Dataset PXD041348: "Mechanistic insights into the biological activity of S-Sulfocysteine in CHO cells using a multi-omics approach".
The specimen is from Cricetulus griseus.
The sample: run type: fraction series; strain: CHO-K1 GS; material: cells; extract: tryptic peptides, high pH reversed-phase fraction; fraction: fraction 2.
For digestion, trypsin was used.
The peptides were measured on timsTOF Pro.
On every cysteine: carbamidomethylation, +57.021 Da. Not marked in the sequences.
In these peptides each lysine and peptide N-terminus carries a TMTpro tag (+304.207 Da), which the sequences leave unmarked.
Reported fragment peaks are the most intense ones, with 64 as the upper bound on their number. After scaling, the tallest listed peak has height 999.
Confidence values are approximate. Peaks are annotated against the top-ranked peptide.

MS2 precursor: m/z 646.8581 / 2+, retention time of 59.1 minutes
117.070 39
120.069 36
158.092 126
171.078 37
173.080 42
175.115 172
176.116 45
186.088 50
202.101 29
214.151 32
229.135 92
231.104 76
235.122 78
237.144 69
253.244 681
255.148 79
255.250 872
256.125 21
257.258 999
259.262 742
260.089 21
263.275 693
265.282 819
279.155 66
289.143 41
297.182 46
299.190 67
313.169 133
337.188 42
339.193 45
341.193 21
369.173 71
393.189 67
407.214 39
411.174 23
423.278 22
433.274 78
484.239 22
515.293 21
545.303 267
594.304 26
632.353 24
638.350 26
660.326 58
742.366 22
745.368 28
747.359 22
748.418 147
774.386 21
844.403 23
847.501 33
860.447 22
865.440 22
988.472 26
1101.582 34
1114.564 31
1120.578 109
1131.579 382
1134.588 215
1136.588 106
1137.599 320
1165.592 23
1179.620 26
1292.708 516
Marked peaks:
y5 545.303
y6 +D 660.326
y7 +S 747.359
y8 +L 860.447
b1 +Q 433.274
b4 +LSD 748.418
y1-NH3 158.092
y2-NH3 255.148
y3-H2O 341.193
b8-NH3 1101.582
prec-NH3 2+ 638.350
prec 1292.708
Likeliest peptide: QLSDVSSPR
Probability correct: 0.90
Could also be: none
Elemental formula: C48[13C]7H94N14[15N]2O19 | Theoretical neutral mass: 1291.7057 Da | Explained intensity: 15% | Bonds covered: 4 of 8 | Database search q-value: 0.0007 | Observed mass: 1291.702 Da | Order taken from the database: V5-R9